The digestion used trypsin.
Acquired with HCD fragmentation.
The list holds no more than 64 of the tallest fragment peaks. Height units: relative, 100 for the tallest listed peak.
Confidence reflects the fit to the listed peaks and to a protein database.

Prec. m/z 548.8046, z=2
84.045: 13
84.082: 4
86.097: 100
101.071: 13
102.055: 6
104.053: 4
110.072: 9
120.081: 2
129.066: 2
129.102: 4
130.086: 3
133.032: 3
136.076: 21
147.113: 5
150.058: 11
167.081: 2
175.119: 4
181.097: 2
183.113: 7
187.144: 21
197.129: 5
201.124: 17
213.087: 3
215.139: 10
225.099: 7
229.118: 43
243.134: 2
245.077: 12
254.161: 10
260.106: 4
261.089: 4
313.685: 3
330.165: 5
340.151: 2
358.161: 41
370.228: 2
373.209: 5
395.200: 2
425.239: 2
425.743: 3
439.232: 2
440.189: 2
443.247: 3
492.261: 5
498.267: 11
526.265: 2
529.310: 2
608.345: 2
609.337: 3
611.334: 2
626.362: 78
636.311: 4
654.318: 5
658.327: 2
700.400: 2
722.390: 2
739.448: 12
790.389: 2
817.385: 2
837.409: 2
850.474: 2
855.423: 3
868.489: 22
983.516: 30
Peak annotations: y1 +K (147.113); y3 +PE (373.209); y4 +R (529.310); y5 +P (626.362); y5^2+ (313.685); y6 +I (739.448); y6^2+ (370.228); y7 +E (868.489); y8 +D (983.516); y8^2+ (492.261); b2 +ID (229.118); b3 +E (358.161); y1-H2O (129.102); y1-NH3 (130.086); y5-NH3 (609.337); y7-H2O (850.474); y7-H2O^2+ (425.743); b3-H2O (340.151); a2 (201.124); a3 (330.165); internal EI-CO (215.139); internal EI (243.134); internal DE (245.077); internal PR (254.161); immonium E-H2O (84.045); immonium K-NH3 (84.082); immonium L/I (86.097); immonium E (102.055)
Assignment: IDEIPRPEK (prob. 99%)
Mods: none
Elemental formula: C48H81N13O16
Stretches of unproven order: P7-E8